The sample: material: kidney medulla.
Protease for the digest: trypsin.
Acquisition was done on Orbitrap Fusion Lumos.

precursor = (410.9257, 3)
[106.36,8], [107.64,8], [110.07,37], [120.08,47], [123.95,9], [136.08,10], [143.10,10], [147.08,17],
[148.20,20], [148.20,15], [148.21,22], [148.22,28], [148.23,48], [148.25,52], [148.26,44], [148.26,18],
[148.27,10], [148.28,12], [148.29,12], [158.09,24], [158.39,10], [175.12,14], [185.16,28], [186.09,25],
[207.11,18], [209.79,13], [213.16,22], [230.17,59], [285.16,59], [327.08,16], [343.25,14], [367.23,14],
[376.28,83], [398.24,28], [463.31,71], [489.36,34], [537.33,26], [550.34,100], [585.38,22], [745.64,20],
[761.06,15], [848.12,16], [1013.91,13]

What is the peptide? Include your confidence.
1. NAVIVALSSK[TMT6plex] [confident, 99%]

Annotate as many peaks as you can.
550.34 y3; 376.28 y1; 463.31 y2; 230.17 whole tag; 285.16 b3; 398.24 b4; 186.09 b2; 158.09 a2

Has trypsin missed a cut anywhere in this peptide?
It has none.

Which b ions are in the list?
b2, b3 and b4.